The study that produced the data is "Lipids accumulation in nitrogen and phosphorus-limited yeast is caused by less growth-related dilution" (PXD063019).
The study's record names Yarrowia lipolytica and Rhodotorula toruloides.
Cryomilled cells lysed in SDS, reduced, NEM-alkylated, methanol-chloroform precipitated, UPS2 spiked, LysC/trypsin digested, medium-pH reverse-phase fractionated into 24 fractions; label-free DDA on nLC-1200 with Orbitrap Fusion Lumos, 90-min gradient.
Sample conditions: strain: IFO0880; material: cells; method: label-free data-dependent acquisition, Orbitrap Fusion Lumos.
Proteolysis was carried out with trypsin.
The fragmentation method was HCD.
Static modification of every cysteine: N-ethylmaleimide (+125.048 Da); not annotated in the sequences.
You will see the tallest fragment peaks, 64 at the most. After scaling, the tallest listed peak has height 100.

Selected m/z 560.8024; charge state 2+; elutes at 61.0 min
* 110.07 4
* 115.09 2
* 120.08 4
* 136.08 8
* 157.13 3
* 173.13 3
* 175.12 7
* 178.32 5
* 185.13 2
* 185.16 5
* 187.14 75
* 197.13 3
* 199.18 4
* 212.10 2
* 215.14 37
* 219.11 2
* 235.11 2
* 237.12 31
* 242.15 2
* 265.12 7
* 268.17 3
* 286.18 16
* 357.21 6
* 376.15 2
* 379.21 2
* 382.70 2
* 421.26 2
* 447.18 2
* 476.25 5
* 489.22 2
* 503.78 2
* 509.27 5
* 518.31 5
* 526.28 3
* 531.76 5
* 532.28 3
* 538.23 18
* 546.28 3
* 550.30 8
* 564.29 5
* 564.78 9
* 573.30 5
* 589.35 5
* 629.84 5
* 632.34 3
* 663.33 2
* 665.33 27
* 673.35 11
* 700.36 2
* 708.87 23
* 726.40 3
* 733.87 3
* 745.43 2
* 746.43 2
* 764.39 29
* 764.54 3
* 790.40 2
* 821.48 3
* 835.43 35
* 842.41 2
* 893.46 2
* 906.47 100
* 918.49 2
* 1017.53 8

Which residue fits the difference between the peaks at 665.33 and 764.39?
The gap amounts to 99.06; the matching residue is valine (V) at residue mass 99.07.

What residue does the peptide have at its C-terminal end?
Arginine, symbol R.

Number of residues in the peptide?
10 residues in total.

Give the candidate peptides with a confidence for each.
{"TLAAVDEFVR": "very strong"}

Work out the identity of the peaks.
immonium F (120.08), int(LA-CO) (157.13), y(1) (175.12), int(LA) (185.13), a(2) (187.14), b(2)-H2O (197.13), b(2) (215.14), int(AAV) (242.15), b(3)-H2O (268.17), b(3) (286.18), b(4) (357.21), y(6) 2+ (382.70), y(3) (421.26), y(4) (550.30), y(5) (665.33), y(6) (764.39), y(7) (835.43), y(8) (906.47)